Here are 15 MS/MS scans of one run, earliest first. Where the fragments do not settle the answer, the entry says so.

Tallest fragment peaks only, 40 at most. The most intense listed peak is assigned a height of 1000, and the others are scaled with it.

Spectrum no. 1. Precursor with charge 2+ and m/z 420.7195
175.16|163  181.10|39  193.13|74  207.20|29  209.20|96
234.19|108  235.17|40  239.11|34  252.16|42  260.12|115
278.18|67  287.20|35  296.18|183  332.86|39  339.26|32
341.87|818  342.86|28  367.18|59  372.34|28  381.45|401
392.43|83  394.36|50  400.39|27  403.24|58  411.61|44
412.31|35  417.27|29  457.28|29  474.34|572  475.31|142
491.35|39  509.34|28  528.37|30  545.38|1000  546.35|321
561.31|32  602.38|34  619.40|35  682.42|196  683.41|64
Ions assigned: y1 +R at 175.16 | y4 +IDA at 474.34 | y5 +A at 545.38 | y6 +H at 682.42 | y6++ at 341.87 | b3 +ASH at 296.18 | b4 +A at 367.18 | y4-NH3 at 457.28 | y5-NH3 at 528.37 | b3-H2O at 278.18 | a4 at 339.26 | y4 iso1 at 475.31 | y5 iso1 at 546.35 | y6 iso1 at 683.41
First choice: ASHAIDAR, probability 98%
Modifications: none | Formula: C34H57N13O12 | Share of listed intensity explained: 70% | Cleavage: one end was not made by the enzyme

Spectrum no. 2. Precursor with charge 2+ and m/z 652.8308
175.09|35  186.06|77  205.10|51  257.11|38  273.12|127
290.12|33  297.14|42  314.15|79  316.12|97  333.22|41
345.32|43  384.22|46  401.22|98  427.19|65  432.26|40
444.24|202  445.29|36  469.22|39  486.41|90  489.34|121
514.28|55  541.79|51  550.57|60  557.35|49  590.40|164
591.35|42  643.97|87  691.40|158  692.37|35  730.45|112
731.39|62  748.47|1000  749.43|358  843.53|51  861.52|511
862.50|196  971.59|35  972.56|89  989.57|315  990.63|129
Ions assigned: y1 +R at 175.09 | y3 +GL at 345.32 | y4 +S at 432.26 | y5 +G at 489.34 | y6 +T at 590.40 | y7 +T at 691.40 | y8 +G at 748.47 | y9 +L at 861.52 | y10 +Q at 989.57 | b3 +[Carbamyl]-SGQ at 316.12 | b4 +Q at 444.24 | b5 +L at 557.35 | y8-H2O at 730.45 | y9-H2O at 843.53 | y10-H2O at 971.59 | y10-NH3 at 972.56 | y10-H2O++ at 486.41 | b4-NH3 at 427.19 | precursor-H2O++ at 643.97 | b4 iso1 at 445.29 | y6 iso1 at 591.35 | y7 iso1 at 692.37 | y8 iso1 at 749.43 | y9 iso1 at 862.50 | y10 iso1 at 990.63
First choice: [Carbamyl]-SGQQLGTTGSGLR, probability 80%

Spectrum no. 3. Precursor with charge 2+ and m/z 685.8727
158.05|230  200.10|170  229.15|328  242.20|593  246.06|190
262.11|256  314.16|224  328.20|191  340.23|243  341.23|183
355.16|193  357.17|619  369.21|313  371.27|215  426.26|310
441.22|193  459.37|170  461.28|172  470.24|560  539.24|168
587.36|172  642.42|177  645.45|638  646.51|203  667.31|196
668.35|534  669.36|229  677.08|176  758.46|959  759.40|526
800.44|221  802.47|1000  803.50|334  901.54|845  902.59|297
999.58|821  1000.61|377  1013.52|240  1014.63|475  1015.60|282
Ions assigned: y4 at 459.37 | y5 +Q at 587.36 | y7 +SQ at 802.47 | y8 +V at 901.54 | y9 +L at 1014.63 | b1 +[Carbamyl]-N at 158.05 | b2 +A at 229.15 | b3 +Q at 357.17 | b4 +L at 470.24 | y2-H2O at 242.20 | y3-NH3 at 371.27 | y4-H2O at 441.22 | b3-NH3 at 340.23 | precursor-H2O++ at 677.08 | y7 iso1 at 803.50 | y8 iso1 at 902.59 | y9 iso1 at 1015.60
First choice: [Carbamyl]-NAQLVSQQAQLK, probability 90%
Modifications: carbamylation on the N-terminus | Formula: C57H99N19O20 | Share of listed intensity explained: 47%

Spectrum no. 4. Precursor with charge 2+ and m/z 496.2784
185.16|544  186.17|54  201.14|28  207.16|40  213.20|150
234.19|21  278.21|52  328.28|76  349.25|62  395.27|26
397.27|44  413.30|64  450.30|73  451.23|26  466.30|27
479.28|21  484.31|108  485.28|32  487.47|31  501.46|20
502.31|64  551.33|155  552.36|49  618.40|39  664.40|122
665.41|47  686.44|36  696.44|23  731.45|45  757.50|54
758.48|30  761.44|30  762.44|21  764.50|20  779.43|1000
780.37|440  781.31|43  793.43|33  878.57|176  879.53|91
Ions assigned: y2 +MK at 278.21 | y3 +A at 349.25 | y4 +T at 450.30 | y5 +T at 551.33 | y6 +I at 664.40 | y7 +D at 779.43 | y8 +V at 878.57 | b2 +LV at 213.20 | b3 +D at 328.28 | y7-H2O at 761.44 | b7-H2O at 696.44 | a2 at 185.16 | a4 at 413.30 | a7 at 686.44 | precursor-H2O++ at 487.47 | y4 iso1 at 451.23 | y5 iso1 at 552.36 | y6 iso1 at 665.41 | y7 iso1 at 780.37 | y8 iso1 at 879.53
First choice: LVDITTAMK, probability 99%
Modifications: none | Formula: C43H78N10O14S | Share of listed intensity explained: 81%

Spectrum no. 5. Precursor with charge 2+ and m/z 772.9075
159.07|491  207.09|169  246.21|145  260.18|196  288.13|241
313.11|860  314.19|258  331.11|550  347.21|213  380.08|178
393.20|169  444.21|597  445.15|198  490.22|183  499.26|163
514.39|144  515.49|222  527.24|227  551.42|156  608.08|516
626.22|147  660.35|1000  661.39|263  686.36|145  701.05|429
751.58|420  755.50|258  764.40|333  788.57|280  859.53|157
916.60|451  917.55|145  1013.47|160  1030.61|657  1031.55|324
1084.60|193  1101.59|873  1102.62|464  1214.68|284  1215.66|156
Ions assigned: y2 +VK at 246.21 | y3 +T at 347.21 | y6 +PTD at 660.35 | y7 +K at 788.57 | y8 +A at 859.53 | y9 +G at 916.60 | y10 +N at 1030.61 | y11 +A at 1101.59 | y11++ at 551.42 | y12 +L at 1214.68 | y12++ at 608.08 | y13++ +W at 701.05 | b2 +[Carbamyl]-TW at 331.11 | b3 +L at 444.21 | b6 +ANG at 686.36 | y10-NH3 at 1013.47 | y11-NH3 at 1084.60 | b2-H2O at 313.11 | imm W at 159.07 | b3 iso1 at 445.15 | y6 iso1 at 661.39 | y9 iso1 at 917.55 | y10 iso1 at 1031.55 | y11 iso1 at 1102.62 | y12 iso1 at 1215.66
First choice: [Carbamyl]-TWLANGAKPTDTVK, probability 90%
Modifications: carbamylation on the N-terminus | Formula: C68H109N19O22 | Share of listed intensity explained: 75%

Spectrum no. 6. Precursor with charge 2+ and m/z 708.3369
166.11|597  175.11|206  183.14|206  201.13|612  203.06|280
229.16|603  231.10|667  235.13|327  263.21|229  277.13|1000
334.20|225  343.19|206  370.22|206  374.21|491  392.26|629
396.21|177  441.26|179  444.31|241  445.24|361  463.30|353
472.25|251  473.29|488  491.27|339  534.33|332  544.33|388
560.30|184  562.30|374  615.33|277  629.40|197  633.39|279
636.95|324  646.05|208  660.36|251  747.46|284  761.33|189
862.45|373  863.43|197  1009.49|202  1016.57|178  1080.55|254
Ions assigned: y1 +F at 166.11 | y3 +TE at 396.21 | b2 +EV at 229.16 | b3 +Y at 392.26 | b4 +V at 491.27 | b5 +A at 562.30 | b6 +A at 633.39 | b7 +Q at 761.33 | y2-H2O at 277.13 | b3-H2O at 374.21 | b4-H2O at 473.29 | b5-H2O at 544.33 | b6-H2O at 615.33 | a2 at 201.13 | a4 at 463.30 | a5 at 534.33
First choice: EVYVAAQSTATEF, probability 99%
Modifications: none | Formula: C63H94N14O23 | Share of listed intensity explained: 53% | Cleavage: one end was not made by the enzyme

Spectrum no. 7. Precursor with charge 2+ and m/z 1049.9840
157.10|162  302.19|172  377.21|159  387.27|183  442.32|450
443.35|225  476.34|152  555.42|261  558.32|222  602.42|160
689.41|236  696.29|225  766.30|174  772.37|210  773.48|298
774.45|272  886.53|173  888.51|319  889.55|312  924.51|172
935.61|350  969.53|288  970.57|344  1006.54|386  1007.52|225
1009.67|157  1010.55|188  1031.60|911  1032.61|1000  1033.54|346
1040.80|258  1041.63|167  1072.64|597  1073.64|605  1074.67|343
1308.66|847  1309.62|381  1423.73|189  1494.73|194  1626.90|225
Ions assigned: y6 at 696.29 | y8 +VE at 924.51 | y12 at 1308.66 | y13 +D at 1423.73 | y14 +A at 1494.73 | y19++ at 1006.54 | b9 at 888.51 | y1-H2O at 157.10 | b4-H2O at 387.27 | b8-H2O at 773.48 | a4 at 377.21 | b5 or y4 at 476.34 | precursor-H2O++ at 1040.80 | y12 iso1 at 1309.62
First choice: SIGFAEADPTADVEGYDVSR, probability 90%
Modifications: none | Formula: C90H135N23O35 | Share of listed intensity explained: 31% | Cleavage: one end was not made by the enzyme

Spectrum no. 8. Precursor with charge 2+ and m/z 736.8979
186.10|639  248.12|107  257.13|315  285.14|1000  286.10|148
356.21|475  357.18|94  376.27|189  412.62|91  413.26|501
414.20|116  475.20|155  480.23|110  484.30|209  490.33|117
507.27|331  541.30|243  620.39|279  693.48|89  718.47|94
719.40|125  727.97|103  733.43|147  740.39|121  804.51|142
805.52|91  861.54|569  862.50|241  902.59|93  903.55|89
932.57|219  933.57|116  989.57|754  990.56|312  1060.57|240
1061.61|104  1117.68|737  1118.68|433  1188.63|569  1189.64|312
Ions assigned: y2 +TK at 248.12 | y4 +GA at 376.27 | y5 +M at 507.27 | y6 +I at 620.39 | y7 +I at 733.43 | y8 +A at 804.51 | y9 +G at 861.54 | y10 +A at 932.57 | y11 +G at 989.57 | y12 +A at 1060.57 | y13 +G at 1117.68 | y14 +A at 1188.63 | b2 +[Carbamyl]-AA at 186.10 | b3 +V at 285.14 | b4 +A at 356.21 | b5 +G at 413.26 | b6 +A at 484.30 | b7 +G at 541.30 | b10 +AGA at 740.39 | y5-NH3 at 490.33 | a3 at 257.13 | precursor-H2O++ at 727.97 | b4 iso1 at 357.18 | b5 iso1 at 414.20 | y8 iso1 at 805.52 | y9 iso1 at 862.50 | y10 iso1 at 933.57 | y11 iso1 at 990.56 | y12 iso1 at 1061.61 | y13 iso1 at 1118.68 | y14 iso1 at 1189.64
First choice: [Carbamyl]-AAVAGAGAGAIIMGATK, probability 90%
Modifications: carbamylation on the N-terminus | Formula: C62H109N19O20S | Share of listed intensity explained: 91%

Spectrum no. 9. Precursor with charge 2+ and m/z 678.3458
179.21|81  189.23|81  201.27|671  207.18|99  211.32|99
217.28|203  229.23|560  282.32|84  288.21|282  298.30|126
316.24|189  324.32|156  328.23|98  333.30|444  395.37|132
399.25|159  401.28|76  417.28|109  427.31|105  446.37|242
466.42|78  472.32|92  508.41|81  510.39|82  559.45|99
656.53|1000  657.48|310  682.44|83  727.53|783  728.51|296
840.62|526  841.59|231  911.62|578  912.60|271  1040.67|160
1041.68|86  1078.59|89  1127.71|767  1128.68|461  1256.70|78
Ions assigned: y3 +EGK at 333.30 | y4 +I at 446.37 | y5 +I at 559.45 | y10 at 1078.59 | b1 +[Carbamyl]-Y at 207.18 | y3-NH3 at 316.24 | a1 at 179.21
First choice: [Carbamyl]-YAGYDAIIIEGK, probability 40%

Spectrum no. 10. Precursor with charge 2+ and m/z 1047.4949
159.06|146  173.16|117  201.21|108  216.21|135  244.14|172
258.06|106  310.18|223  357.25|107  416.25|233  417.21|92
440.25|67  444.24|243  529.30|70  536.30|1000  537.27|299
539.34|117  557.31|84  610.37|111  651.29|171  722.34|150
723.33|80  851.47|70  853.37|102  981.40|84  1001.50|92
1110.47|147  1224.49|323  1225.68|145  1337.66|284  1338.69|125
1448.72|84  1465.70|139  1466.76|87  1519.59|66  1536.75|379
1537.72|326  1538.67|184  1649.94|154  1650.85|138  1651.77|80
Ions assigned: y2 +YK at 310.18 | y4 +PE at 536.30 | y5 +D at 651.29 | y6 +A at 722.34 | y7 +M at 853.37 | y8 +Q at 981.40 | y9 +E at 1110.47 | y13 at 1537.72 | b2 +TV at 201.21 | b3 +G at 258.06 | b4 +W at 444.24 | b5 +I at 557.31 | y12-H2O at 1448.72 | y13-H2O at 1519.59 | b5-H2O at 539.34 | b6-H2O at 610.37 | b8-H2O at 851.47 | a2 at 173.16 | a4 at 416.25 | a5 at 529.30 | imm W at 159.06 | y4 iso1 at 537.27 | y6 iso1 at 723.33 | y13 iso1 at 1538.67
First choice: TVGWIAQLN[Deamidated]EQMADPEYK, probability 85%; else TVGWIAQ[Deamidated]LNEQMADPEYK, probability 10%
Positional isomers that this scan does not fully resolve.
Modifications: deamidation on N9 | Formula: C93H140N22O31S | Share of listed intensity explained: 63%

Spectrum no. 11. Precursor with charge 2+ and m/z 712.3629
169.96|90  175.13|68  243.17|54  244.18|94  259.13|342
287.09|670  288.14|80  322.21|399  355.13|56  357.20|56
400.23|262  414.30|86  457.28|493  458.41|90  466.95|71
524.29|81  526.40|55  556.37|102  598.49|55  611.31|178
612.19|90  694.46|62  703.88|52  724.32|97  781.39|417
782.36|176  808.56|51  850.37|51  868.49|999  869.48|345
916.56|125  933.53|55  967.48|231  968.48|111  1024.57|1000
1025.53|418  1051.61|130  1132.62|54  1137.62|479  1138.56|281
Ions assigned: y1 +R at 175.13 | y2 +F at 322.21 | y4 +SD at 524.29 | y5 +S at 611.31 | y6 +I at 724.32 | y7 +G at 781.39 | y8 +S at 868.49 | y9 +V at 967.48 | y10 +G at 1024.57 | y11 +L at 1137.62 | b3 +[Carbamyl]-SGV at 287.09 | b4 +L at 400.23 | b5 +G at 457.28 | b6 +V at 556.37 | y8-H2O at 850.37 | b2-H2O at 169.96 | a3 at 259.13 | b5 iso1 at 458.41 | y5 iso1 at 612.19 | y7 iso1 at 782.36 | y8 iso1 at 869.48 | y9 iso1 at 968.48 | y10 iso1 at 1025.53 | y11 iso1 at 1138.56
First choice: [Carbamyl]-SGVLGVSGISSDFR, probability 90%
Modifications: carbamylation on the N-terminus | Formula: C60H98N18O22 | Share of listed intensity explained: 87%

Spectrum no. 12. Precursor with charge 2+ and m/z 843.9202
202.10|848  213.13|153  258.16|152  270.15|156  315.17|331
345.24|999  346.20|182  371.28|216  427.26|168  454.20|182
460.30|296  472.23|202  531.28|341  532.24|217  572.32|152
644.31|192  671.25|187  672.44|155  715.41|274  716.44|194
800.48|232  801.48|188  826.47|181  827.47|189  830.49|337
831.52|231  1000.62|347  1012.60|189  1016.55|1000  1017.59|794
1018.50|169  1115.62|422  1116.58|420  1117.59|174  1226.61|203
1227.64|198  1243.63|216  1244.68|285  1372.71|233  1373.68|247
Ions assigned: y3 +PTK at 345.24 | y4 +D at 460.30 | y5 +A at 531.28 | y6 +I at 644.31 | y7 +A at 715.41 | y8 +D at 830.49 | y9 +W at 1016.55 | y10 +V at 1115.62 | y11 +Q at 1243.63 | y12 +Q[Deamidated] at 1372.71 | y14++ +NI at 800.48 | b2 +SN at 202.10 | b3 +I at 315.17 | b5 +Q[Deamidated]Q at 572.32 | b6 +V at 671.25 | b11 at 1227.64 | y11-NH3 at 1226.61 | b4-NH3 at 427.26 | y8 iso1 at 831.52 | y9 iso1 at 1017.59 | y12 iso1 at 1373.68
First choice: SNIQ[Deamidated]QVWDAIADPTK, probability 75%; else SNIQQ[Deamidated]VWDAIADPTK, probability 20%
Positional isomers that this scan does not fully resolve.

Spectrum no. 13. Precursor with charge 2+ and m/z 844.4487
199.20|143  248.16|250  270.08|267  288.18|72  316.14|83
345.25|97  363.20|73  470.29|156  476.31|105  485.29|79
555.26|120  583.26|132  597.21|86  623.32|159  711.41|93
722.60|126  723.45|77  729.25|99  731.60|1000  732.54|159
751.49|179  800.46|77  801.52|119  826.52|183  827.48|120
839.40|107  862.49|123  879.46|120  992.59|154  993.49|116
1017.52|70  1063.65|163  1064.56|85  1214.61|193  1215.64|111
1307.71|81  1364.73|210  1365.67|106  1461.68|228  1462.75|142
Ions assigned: y2 +TK at 248.16 | y4 +LD at 476.31 | y5 +F at 623.32 | y6 +Q at 751.49 | y7 +Q at 879.46 | y8 +L at 992.59 | y9 +A at 1063.65 | y11 +DE at 1307.71 | y12 +G at 1364.73 | y13 +P at 1461.68 | y13++ at 731.60 | y3-H2O at 345.25 | y7-NH3 at 862.49 | y13-H2O++ at 722.60 | a2 at 199.20 | y10++ or a6 at 597.21 | y8 iso1 at 993.49 | y9 iso1 at 1064.56 | y12 iso1 at 1365.67 | y13 iso1 at 1462.75
First choice: LLPGDEALQQFLDTK, probability 99%
Modifications: none | Formula: C76H122N18O25 | Share of listed intensity explained: 61% | Cleavage: one end was not made by the enzyme

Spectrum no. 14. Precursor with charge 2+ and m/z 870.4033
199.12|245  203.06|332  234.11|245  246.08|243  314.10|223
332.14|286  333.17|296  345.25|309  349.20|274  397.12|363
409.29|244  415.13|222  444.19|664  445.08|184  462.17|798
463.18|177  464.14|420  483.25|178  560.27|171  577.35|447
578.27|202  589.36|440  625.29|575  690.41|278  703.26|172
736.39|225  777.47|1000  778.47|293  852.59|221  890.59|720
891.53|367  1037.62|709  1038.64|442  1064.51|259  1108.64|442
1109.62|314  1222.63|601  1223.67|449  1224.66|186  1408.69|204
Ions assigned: y2 +SK at 234.11 | y3 +D at 349.20 | y4 +D at 464.14 | y5 +L at 577.35 | y6 +L at 690.41 | y7 +S at 777.47 | y8 +I at 890.59 | y9 +F at 1037.62 | y10 +A at 1108.64 | y11 +N at 1222.63 | y13 +N[Deamidated]A at 1408.69 | b2 +SD at 203.06 | b3 +E at 332.14 | b7 at 703.26 | y5-NH3 at 560.27 | b3-H2O at 314.10 | y5 iso1 at 578.27 | y7 iso1 at 778.47 | y8 iso1 at 891.53 | y9 iso1 at 1038.64 | y10 iso1 at 1109.62 | y11 iso1 at 1223.67
First choice: SDEN[Deamidated]ANAFISLLDDSK, probability 55%; else SDENAN[Deamidated]AFISLLDDSK, probability 40%
Positional isomers that this scan does not fully resolve.

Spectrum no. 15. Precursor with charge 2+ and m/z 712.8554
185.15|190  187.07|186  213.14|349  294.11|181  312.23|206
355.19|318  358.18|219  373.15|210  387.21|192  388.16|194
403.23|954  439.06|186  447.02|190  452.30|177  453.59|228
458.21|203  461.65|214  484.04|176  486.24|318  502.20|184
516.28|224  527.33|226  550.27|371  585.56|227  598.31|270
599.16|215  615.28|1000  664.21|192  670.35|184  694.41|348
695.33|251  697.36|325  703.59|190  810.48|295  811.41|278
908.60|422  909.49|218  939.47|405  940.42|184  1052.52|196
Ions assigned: y3 +PDR at 387.21 | y4 +Y at 550.27 | y5 +F at 697.36 | y6 +L at 810.48 | y7 +E at 939.47 | y8 +I at 1052.52 | b3 +[Carbamyl]-LTD at 373.15 | b4 +I at 486.24 | b5 +E at 615.28 | b3-H2O at 355.19 | a4 at 458.21 | y7 iso1 at 940.42
First choice: [Carbamyl]-LTDIELFYPDR, probability 90%
Modifications: carbamylation on the N-terminus | Formula: C65H97N15O21 | Share of listed intensity explained: 36%

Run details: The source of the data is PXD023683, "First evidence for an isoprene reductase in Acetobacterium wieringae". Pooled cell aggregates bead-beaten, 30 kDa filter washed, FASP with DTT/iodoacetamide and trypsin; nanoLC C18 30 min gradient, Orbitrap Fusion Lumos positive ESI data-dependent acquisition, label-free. enzyme=trypsin. The spectra come from Orbitrap Fusion Lumos, and fragmentation was by HCD. Fragment masses are of low resolution, good to about 0.5 m/z.